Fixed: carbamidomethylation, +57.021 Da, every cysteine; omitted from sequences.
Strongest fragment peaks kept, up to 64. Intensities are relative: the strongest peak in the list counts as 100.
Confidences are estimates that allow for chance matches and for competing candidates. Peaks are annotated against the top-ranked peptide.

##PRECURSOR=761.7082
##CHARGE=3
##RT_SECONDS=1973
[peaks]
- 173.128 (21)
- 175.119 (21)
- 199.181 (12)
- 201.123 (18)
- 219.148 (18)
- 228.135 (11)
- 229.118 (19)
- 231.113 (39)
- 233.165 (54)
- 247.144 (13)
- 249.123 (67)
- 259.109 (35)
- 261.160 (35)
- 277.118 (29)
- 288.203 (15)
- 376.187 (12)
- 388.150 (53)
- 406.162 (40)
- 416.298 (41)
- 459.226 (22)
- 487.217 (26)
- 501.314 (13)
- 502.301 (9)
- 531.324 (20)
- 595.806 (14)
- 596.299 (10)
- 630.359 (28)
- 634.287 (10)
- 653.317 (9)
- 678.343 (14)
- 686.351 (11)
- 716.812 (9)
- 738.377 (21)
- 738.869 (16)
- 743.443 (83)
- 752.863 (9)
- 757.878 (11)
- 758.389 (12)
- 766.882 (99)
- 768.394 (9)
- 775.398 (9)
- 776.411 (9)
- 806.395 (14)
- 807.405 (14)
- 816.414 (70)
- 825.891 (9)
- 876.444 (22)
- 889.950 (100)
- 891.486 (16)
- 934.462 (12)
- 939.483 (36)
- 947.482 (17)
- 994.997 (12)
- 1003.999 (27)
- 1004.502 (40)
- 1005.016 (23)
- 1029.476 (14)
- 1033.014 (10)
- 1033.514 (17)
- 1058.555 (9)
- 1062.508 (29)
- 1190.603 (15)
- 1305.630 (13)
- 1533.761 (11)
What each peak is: y16(2+) at 889.950 | y14(2+) at 766.882 | y15(2+) at 816.414 | a2 at 249.123 | b3-18 at 388.150 | y3 at 416.298 | b3 at 406.162 | y18(2+) 13C at 1004.502 | y17(2+) at 939.483 | b2-18 at 259.109 | b2 at 277.118 | y9 at 1062.508 | y18(2+) at 1003.999 | b4-18 at 487.217 | y7 at 876.444 | y13(2+) at 738.377 | y4 at 531.324 | internal EV at 229.118 | internal EV-28 at 201.123 | internal VF-28 at 219.148 | y8 at 947.482 | y10 at 1190.603 | y10(2+) at 595.806 | y15-18(2+) at 807.405 | y11 at 1305.630 | internal VF at 247.144 | y18-18(2+) at 994.997 | internal FEV at 376.187 | internal GGL at 228.135 | y14-18(2+) at 757.878 | b5-18 at 634.287 | y6 at 775.398 | y11(2+) at 653.317
Proposed peptides:
  EFEVFVGGLDKDATEDDLRK (prob. 0.99)
Molecular formula: C100H155N25O36
Calculated mass: 2282.1067 Da
Error: -1.7 ppm

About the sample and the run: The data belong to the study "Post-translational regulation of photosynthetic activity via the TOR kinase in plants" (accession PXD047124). The biological material was derived from Nicotiana benthamiana. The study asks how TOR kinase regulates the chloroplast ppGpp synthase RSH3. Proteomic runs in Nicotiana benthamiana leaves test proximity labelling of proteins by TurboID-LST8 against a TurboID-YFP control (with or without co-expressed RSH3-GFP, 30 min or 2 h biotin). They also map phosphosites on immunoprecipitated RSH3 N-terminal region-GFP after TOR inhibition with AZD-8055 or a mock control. The sample: material: leaf. The proteins were cleaved with trypsin. The spectra come from Q Exactive, and fragmentation was by HCD.